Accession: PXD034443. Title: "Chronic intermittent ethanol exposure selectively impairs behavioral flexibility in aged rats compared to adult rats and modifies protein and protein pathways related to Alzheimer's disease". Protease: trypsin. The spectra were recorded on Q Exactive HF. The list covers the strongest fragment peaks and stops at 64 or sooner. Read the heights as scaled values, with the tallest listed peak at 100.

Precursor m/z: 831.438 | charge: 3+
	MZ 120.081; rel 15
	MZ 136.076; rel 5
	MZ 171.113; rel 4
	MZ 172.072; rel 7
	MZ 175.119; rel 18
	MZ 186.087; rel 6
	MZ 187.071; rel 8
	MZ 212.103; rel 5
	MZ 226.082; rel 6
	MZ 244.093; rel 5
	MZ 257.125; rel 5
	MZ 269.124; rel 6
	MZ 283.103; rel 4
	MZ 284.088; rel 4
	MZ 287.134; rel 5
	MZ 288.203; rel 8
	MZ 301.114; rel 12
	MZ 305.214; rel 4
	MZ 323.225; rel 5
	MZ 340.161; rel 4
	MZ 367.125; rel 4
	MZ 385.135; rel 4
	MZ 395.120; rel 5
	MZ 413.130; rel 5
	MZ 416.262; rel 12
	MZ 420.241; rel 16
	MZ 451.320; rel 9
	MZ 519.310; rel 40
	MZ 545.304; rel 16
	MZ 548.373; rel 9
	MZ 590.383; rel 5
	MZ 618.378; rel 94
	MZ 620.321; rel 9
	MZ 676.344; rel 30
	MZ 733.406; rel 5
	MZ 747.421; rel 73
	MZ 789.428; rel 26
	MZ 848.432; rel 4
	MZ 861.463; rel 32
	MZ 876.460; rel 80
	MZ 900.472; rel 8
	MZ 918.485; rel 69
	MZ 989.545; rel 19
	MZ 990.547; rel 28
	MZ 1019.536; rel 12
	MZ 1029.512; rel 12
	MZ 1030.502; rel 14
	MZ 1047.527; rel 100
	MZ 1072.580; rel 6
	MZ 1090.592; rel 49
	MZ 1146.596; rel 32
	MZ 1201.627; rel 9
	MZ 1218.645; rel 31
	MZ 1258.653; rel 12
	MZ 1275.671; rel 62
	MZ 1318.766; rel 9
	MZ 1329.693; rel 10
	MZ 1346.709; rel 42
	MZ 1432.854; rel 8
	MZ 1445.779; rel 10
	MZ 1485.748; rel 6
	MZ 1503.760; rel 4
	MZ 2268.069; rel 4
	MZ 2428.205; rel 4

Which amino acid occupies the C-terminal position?
Arginine (R)

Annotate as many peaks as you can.
y1 +R: 175.119
y2 +L: 288.203
y3 +Q: 416.262
y4 +E: 545.304
y5 +M: 676.344
y6 +L: 789.428
y7 +S: 876.460
y8 +L: 989.545
y9 +T: 1090.592
y10 +Q: 1218.645
y11 +G: 1275.671
y12 +A: 1346.709
y13 +V: 1445.779
b1 +[TMTpro]-D: 420.241
b2 +V: 519.310
b3 +V: 618.378
b4 +E: 747.421
b5 +N: 861.463
b6 +G: 918.485
b7 +E: 1047.527
b8 +V: 1146.596
b12: 1503.760
y9-H2O: 1072.580
y10-NH3: 1201.627
y11-NH3: 1258.653
y12-NH3: 1329.693
b6-H2O: 900.472
b7-H2O: 1029.512
b7-NH3: 1030.502
b12-H2O: 1485.748
a3: 590.383
a7: 1019.536
internal-VA: 171.113
internal-NG: 172.072
internal-GQ: 186.087
internal-GE: 187.071
internal-EN-H2O: 226.082
internal-EN: 244.093
internal-AGQ: 257.125
internal-GQT-H2O: 269.124
internal-ENG-H2O: 283.103
internal-GQT: 287.134
internal-ENG: 301.114
whole tag: 305.214

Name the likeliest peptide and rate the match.
[TMTpro]-DVVENGEVAGQTLSLMEQLR
ID confidence: 99%

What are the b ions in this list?
b1, b2, b3, b4, b5, b6, b7, b8 and b12.